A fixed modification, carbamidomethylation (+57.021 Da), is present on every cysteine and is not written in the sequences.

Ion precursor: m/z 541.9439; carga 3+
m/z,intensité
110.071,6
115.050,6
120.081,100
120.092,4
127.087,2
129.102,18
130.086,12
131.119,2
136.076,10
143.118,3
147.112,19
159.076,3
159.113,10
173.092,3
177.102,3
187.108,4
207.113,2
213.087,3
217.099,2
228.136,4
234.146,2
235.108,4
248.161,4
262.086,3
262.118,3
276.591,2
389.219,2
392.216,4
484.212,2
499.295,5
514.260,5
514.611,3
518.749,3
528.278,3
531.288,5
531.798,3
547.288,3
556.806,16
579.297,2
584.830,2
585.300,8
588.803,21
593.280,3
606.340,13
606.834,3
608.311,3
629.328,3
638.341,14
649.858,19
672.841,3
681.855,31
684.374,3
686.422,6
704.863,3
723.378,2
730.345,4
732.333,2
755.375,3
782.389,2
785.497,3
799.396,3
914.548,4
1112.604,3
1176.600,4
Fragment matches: y_1 147.11, y_6 686.42, y_7 785.50, y_8 914.55, y_9^2 531.29, y_10 1176.60, y_10^2 588.80, y_11^2 638.34, y_12^2 681.86, b_2 115.05, b_3 262.12, y_1-H2O 129.10, y_1-NH3 130.09, y_9-CH4SO^2 499.30, y_10-CH4SO 1112.60, y_10-CH4SO^2 556.81, y_11-CH4SO^2 606.34, y_11-H2O^2 629.33, y_12-CH4SO^2 649.86, y_12-H2O^2 672.84, b_14-H2O^2 730.35, internal SV-CO 159.11, internal SV 187.11, internal FS-CO 207.11, internal FS 235.11, F immonium 120.08
Sequences that fit:
1. GGFSVDM[+15.9949]EVLRNGVK 0.99
Modifications: oxidation on M7
Formula: C69H114N20O23S
Monoisotopic mass: 1622.8086 Da
Intensity explained: 72%
Bond coverage: 9 of 14
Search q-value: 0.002
Precursor neutral mass: 1622.810 Da
Cleavage: one end was not made by the enzyme
Order not shown by the fragments: L10-V14

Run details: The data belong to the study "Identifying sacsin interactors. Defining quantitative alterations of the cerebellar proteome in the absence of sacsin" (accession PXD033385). The study covers Homo sapiens and Mus musculus. Recorded for this sample: strain: C57BL/6; material: cerebellum; genotype: Sacs knockout; extract: whole tissue lysate (8 M urea); method: Orbitrap Exploris 480. enzyme=trypsin. Peptide fragmentation: HCD.